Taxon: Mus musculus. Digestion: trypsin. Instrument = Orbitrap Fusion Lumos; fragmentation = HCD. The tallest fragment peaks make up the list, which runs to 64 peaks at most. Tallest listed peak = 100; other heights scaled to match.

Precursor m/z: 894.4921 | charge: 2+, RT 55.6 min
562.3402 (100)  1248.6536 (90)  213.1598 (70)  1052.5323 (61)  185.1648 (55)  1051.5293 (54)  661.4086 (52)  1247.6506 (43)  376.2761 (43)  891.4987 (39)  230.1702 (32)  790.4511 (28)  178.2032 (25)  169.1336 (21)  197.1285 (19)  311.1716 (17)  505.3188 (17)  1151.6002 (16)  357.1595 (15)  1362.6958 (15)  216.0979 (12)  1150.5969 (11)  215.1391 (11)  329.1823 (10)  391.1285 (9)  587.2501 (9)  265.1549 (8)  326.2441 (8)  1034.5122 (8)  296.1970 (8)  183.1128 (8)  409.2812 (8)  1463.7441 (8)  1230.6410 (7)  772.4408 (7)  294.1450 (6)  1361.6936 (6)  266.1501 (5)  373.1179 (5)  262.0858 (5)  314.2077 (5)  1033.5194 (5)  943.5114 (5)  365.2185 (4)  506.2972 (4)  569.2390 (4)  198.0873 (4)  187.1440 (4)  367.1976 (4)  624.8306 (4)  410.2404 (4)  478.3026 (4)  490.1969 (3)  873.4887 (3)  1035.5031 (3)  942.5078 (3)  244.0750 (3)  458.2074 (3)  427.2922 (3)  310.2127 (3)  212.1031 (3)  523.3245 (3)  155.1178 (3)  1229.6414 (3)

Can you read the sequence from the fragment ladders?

The precursor is at m/z 894.4921, its charge is 2+, and its neutral mass is 1786.970 Da.

y series, reading in from the C-terminus, initial value water plus a proton (19.018):
y1 376.2761: +357.2583 = K(+229.16)
y2 505.3188: +129.0427 = E
y3 562.3402: +57.0214 = G
y4 661.4086: +99.0684 = V
y5 790.4511: +129.0425 = E
y6 891.4987: +101.0476 = T
y7 1051.5293: +160.0306 = C(+57.02)
y8 1150.5969: +99.0676 = V
y9 1247.6506: +97.0537 = P
y10 1361.6936: +114.0430 = N
What is left from the last y ion to MH+: 426.28 = a stretch that the mass alone does not identify

Stepping through the b ions from the N-terminus, beginning from a proton (1.007):
b2 213.1598: +212.1525 = perhaps L/I + V (order unknown)
b3 326.2441: +113.0843 = L/I
b4 427.2922: +101.0481 = T

Partial sequence: {212.1525}LTNPVC[+57.0215]TEVGEK[+229.1629]. I and L are not distinguished.

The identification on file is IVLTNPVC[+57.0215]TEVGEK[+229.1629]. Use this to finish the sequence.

212.1525 Da is IV, whose residues add up to 212.152.
The whole peptide comes to 1786.970 Da, against 1786.970 measured.

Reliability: near certain
Annotation:
  562.3402 y3
  213.1598 b2
  1052.5323 y7 isotope
  185.1648 a2
  1051.5293 y7
  661.4086 y4
  1247.6506 y9
  376.2761 y1
  891.4987 y6
  230.1702 tag ion
  790.4511 y5
  169.1336 PV-CO internal
  197.1285 PV internal
  311.1716 NPV internal
  505.3188 y2
  357.1595 PVC[+57.0215] internal
  216.0979 TN internal
  1150.5969 y8
  215.1391 LT internal
  329.1823 LTN internal
  391.1285 C[+57.0215]TE internal
  587.2501 PVC[+57.0215]TE internal
  326.2441 b3
  1034.5122 y7-NH3
  296.1970 VLT-H2O internal
  409.2812 b4-H2O
  772.4408 y5-H2O
  1361.6936 y10
  373.1179 C[+57.0215]TE-H2O internal
  262.0858 C[+57.0215]T internal
  314.2077 VLT internal
  1033.5194 y7-H2O
  198.0873 TN-H2O internal
  187.1440 LT-CO internal
  490.1969 VC[+57.0215]TE internal
  873.4887 y6-H2O
  244.0750 C[+57.0215]T-H2O internal
  458.2074 PVC[+57.0215]T internal
  427.2922 b4
  212.1031 NP internal
  523.3245 b5-H2O
  1229.6414 y9-H2O